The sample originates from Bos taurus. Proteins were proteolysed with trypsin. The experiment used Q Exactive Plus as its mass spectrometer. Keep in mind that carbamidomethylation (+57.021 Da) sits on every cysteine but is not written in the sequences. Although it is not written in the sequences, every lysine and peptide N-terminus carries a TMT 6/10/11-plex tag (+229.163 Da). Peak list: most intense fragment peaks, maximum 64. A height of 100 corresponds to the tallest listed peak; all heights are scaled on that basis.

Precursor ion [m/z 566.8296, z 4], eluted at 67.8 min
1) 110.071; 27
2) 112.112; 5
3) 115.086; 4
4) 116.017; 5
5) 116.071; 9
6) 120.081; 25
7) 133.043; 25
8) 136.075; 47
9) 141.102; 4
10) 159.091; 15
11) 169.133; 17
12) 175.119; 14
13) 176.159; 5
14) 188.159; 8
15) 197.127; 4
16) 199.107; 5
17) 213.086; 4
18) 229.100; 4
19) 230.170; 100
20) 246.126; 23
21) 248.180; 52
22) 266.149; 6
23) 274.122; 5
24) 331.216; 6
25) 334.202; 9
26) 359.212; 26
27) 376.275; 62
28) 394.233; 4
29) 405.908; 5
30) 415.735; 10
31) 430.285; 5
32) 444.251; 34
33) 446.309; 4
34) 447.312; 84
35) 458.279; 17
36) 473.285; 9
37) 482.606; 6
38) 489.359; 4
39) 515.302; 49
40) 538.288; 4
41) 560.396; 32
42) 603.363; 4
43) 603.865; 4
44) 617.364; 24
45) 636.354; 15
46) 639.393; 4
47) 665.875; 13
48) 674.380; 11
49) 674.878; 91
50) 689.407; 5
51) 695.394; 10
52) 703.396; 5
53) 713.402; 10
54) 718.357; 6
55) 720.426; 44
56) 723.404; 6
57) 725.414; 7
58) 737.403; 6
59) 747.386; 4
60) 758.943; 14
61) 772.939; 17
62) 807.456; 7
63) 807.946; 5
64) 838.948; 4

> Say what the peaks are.
m/z 376.28: y1
m/z 447.31: y2
m/z 560.40: y3
m/z 720.43: y4
m/z 359.21: b1
m/z 458.28: b2
m/z 515.30: b3
m/z 713.40: b5
m/z 617.36: b7^2
m/z 674.88: b8^2
m/z 723.40: b9^2
m/z 772.94: b10^2
m/z 703.40: y4-NH3
m/z 695.39: b5-H2O
m/z 665.88: b8-H2O^2
m/z 331.22: a1
m/z 430.29: a2
m/z 169.13: internal PV-CO
m/z 197.13: internal PV
m/z 199.11: internal PT
m/z 213.09: internal DP
m/z 246.13: internal CL-CO
m/z 274.12: internal CL
m/z 636.35: internal YKD
m/z 737.40: internal TYKD
m/z 133.04: immonium C(cam)
m/z 136.08: immonium Y
m/z 230.17: tag ion

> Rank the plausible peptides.
* EVGPTYKDPVCLAK (0.99)

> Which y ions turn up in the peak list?
y1, y2, y3 and y4.